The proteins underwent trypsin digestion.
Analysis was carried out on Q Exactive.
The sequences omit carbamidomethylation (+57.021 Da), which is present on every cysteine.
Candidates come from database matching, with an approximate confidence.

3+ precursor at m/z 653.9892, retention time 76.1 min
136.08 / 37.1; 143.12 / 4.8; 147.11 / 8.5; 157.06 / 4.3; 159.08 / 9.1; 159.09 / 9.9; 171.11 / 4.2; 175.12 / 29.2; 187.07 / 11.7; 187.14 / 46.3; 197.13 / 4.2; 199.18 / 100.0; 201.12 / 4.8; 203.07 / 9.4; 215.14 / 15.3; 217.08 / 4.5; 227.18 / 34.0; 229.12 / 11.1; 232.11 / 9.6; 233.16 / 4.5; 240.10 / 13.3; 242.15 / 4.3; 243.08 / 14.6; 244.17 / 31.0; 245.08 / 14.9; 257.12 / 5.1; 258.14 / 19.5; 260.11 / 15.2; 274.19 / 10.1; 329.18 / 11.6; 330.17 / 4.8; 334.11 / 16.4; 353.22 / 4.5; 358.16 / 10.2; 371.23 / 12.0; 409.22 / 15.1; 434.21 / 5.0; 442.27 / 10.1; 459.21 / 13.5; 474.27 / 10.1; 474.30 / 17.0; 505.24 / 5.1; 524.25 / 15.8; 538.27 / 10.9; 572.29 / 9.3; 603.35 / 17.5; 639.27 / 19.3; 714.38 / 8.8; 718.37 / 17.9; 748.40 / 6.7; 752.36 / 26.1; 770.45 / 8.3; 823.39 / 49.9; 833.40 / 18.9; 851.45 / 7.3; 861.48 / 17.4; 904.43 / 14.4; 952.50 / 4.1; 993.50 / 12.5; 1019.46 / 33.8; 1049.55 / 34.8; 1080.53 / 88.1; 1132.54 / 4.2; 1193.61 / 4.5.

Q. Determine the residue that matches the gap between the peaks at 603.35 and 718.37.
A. The gap equals 115.02 and corresponds to aspartate (D), which has a residue mass of 115.03.

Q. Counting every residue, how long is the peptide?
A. It has 17 residues.

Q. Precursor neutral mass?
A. 1958.946 Da, the result of (m/z minus 1.00728) times 3.

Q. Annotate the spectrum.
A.
y1	175.12
y2	274.19
y4	474.30
y5	603.35
y6	718.37
y7	833.40
y8	904.43
y9	1019.46
y10	1132.54
b2	215.14
b3	330.17
b4	459.21
b5	572.29
b2-H2O	197.13
a2	187.14
int LDE	358.16

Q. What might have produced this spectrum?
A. TLDEIQQLDADDESLVR
Estimated probability: 0.99
Further peaks fit a co-eluting peptide: IISGLAIDDFSR, charge 2, m/z 653.85; its peaks: b2 227.18, b4 371.23, y3 409.22, y4 524.25, y5 639.27, y6 752.36, y7 823.39, y9 993.50, y10 1080.53, y11 1193.61